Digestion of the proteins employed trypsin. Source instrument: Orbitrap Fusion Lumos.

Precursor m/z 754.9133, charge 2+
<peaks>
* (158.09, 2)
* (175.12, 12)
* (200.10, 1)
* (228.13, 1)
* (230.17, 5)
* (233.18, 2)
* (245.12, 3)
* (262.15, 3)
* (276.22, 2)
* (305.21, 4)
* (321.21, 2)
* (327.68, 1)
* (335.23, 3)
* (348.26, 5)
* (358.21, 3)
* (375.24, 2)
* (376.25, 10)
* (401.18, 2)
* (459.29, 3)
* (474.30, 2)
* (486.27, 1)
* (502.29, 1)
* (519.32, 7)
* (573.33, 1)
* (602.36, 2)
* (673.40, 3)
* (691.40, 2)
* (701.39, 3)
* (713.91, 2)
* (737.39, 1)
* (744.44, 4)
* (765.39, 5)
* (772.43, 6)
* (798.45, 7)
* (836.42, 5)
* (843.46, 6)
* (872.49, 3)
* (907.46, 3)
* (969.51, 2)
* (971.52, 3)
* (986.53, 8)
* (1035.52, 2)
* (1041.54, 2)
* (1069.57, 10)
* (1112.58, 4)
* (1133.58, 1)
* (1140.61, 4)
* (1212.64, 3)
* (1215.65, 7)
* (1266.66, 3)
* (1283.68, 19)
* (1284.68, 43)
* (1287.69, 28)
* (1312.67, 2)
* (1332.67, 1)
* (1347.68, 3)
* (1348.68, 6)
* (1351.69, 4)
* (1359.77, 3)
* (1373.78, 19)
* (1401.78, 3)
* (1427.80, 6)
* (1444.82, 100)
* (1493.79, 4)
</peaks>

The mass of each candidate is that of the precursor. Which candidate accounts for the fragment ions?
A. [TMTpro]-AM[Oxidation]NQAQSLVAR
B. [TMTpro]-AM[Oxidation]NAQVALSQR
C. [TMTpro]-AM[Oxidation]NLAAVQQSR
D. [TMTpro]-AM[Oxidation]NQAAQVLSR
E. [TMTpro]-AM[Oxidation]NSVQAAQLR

D = [TMTpro]-AM[Oxidation]NQAAQVLSR. Totals of matched b and y ions: 9 for A, 7 for B, 6 for C, 15 for D and 5 for E.

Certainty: 99%
Assigned peaks: y1-NH3 at 158.09; y1 at 175.12; y2-NH3 at 245.12; y2 at 262.15; tag ion at 305.21; a1 at 348.26; y3-NH3 at 358.21; y3 at 375.24; b1 at 376.25; b2-CH4SO at 459.29; y4 at 474.30; b3-CH4SO at 573.33; y5 at 602.36; y6 at 673.40; b4-CH4SO at 701.39; a4 at 737.39; y7 at 744.44; b4 at 765.39; b5-CH4SO at 772.43; b5 at 836.42; b6-CH4SO at 843.46; y8 at 872.49; b6 at 907.46; y9-NH3 at 969.51; b7-CH4SO at 971.52; y9 at 986.53; b7 at 1035.52; y10-CH4SO at 1069.57; y10 at 1133.58